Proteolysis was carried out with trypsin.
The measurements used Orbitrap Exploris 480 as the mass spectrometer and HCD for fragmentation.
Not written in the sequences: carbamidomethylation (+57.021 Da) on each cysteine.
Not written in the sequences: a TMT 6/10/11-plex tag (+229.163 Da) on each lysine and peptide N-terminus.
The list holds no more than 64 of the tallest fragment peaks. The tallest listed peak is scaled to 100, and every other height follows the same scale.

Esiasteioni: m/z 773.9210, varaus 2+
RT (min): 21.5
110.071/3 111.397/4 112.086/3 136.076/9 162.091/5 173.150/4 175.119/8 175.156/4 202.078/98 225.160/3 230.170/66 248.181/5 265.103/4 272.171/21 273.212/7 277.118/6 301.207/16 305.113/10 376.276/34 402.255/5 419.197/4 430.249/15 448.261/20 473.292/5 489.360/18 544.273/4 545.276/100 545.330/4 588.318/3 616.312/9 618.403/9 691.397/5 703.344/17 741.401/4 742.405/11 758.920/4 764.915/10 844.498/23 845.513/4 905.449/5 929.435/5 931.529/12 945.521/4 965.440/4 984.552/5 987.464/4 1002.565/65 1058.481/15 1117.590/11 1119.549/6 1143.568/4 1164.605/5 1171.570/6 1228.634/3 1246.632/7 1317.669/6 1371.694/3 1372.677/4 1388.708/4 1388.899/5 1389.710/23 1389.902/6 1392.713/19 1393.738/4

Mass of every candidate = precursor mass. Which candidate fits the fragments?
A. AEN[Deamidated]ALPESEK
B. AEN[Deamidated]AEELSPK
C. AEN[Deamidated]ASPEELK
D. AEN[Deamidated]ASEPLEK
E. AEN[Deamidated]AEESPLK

Best fit: C
Matched b and y ions stand at 10 for A, 11 for B, 16 for C, 14 for D and 12 for E.

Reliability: 99%
Ions assigned: 376.276 y1; 489.360 y2; 618.403 y3; 844.498 y5; 931.529 y6; 1002.565 y7; 1117.590 y8; 1246.632 y9; 301.207 b1; 430.249 b2; 545.276 b3; 616.312 b4; 703.344 b5; 929.435 b7; 1058.481 b8; 1171.570 b9; 984.552 y7-H2O; 1228.634 y9-H2O; 273.212 a1; 402.255 a2; 588.318 a4; 1143.568 a9; 764.915 p-H2O 2+; 230.170 intact tag